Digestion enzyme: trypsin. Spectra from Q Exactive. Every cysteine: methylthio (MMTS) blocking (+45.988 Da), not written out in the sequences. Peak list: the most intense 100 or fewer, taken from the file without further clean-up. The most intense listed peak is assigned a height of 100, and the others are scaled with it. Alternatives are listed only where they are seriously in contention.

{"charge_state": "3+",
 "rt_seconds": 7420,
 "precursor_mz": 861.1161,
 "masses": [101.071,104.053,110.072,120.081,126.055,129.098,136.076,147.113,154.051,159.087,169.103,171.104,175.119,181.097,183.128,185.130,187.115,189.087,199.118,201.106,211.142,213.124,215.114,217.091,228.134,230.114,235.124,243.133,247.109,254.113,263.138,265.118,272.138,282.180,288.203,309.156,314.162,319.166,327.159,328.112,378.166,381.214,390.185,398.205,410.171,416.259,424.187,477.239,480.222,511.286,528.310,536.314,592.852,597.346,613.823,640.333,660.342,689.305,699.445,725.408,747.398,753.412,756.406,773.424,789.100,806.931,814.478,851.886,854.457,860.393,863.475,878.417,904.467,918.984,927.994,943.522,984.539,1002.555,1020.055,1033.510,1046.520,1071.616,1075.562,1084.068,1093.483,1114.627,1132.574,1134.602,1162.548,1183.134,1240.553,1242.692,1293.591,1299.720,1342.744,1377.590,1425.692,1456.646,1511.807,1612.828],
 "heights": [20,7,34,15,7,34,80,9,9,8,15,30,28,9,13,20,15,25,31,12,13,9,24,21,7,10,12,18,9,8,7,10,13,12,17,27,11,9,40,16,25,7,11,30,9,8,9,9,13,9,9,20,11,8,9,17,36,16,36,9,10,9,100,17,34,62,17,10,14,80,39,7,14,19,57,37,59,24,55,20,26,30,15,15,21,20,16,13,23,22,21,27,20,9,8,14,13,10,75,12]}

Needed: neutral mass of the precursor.
Evaluating 3 × (m/z − 1.00728) gives 2580.326 Da.

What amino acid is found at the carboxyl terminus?
Arginine, i.e. R.

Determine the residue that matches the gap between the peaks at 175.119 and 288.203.
A difference of 113.084 is observed; it matches leucine or isoleucine (L/I), residue mass 113.084.

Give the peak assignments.
756.41 is y13²⁺ | 1511.81 is y13 | 806.93 is y14²⁺ | 984.54 is y17²⁺ | 927.99 is y16²⁺ | 1020.06 is y18²⁺ | 863.48 is y15²⁺ | 943.52 is y8 | 699.45 is y6 | 1071.62 is y9 | 398.21 is internal-PTQA | 175.12 is y1 | 189.09 is a2 | 1183.13 is y21²⁺ | 101.07 is Imm-Q | 536.31 is y9²⁺ | 918.98 is y16-H2O²⁺ | 814.48 is y7 | 640.33 is internal-PTQALE | 288.20 is y2 | 328.11 is internal-PDD | 1075.56 is y19-NH3²⁺ | 1134.60 is y20²⁺ | 592.85 is y10²⁺ | 747.40 is y13-H2O²⁺ | 1299.72 is y11 | 511.29 is internal-PTQAL | 416.26 is y3

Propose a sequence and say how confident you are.
SEPTQALELTPDDIKEDGIIQLR
Confidence: almost certain, 99%
Likely co-fragmented peptide: YTYMEEMLGNVAGSR, 2+, precursor 860.89. Ions: 265.12 is b2 | 660.34 is y7 | 773.42 is y8 | 904.47 is y9 | 1033.51 is y10 | 1162.55 is y11 | 1293.59 is y12